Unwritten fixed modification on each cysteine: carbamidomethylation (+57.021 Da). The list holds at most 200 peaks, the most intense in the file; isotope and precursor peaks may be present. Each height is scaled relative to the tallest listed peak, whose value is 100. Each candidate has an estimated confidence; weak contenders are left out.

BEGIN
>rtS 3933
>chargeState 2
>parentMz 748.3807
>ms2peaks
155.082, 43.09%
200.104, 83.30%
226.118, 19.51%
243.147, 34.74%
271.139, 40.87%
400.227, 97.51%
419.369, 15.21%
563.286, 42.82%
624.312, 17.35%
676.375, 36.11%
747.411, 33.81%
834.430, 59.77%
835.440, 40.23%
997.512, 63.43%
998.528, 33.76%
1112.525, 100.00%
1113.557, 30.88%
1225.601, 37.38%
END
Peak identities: 200.104 is b3, 226.118 is int(PAG), 271.139 is b4, 400.227 is y4, 563.286 is y5, 676.375 is y6, 834.430 is y8, 835.440 is y8+i, 997.512 is y9, 1112.525 is y10, 1225.601 is y11
Peptide call: AGAALDYSALYPAGR (prob. 0.99)
Formula: C67H102N18O21
Calculated monoisotopic mass: 1494.7467 Da
Bonds covered: 8 of 14
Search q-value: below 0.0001
Organism: Mycobacterium tuberculosis
Measured neutral mass: 1494.747 Da
Residues the ladder does not order: A1-A3, S8-A9, P12-R15

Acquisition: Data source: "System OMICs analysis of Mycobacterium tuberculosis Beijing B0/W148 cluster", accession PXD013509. The sample was obtained from Mycobacterium tuberculosis. Conditions of this sample: material: cells; medium: Middlebrook 7H9 with OADC; extract: whole-cell lysate, in-gel trypsin digest. Digestion enzyme: trypsin. Acquisition instrument: Q Exactive.